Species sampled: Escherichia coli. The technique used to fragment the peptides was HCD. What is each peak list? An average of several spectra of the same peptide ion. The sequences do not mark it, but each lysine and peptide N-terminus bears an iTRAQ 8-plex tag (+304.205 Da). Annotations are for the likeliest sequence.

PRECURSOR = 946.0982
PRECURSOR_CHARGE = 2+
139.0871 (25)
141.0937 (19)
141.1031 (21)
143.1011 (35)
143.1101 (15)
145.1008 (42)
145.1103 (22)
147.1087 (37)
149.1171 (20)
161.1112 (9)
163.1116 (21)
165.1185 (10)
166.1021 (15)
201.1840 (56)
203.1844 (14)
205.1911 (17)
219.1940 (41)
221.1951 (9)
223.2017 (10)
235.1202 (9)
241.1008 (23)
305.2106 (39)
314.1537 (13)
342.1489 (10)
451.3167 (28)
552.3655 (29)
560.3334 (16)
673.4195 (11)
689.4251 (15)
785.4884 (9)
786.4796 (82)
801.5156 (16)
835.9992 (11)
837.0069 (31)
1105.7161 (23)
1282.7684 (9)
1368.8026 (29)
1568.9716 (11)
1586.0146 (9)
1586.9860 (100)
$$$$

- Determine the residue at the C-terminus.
  That is lysine (K).

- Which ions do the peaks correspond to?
  y1+ +K (451.3167), y2+ +T (552.3655), y3+ +H (689.4251), y4+ +P (786.4796), b3+ +PGT (560.3334), b4+ +I (673.4195), b5+ +K (1105.7161), cleaved tag (305.2106)

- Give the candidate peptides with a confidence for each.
  PGTIKPHTK
Assignment confidence: confident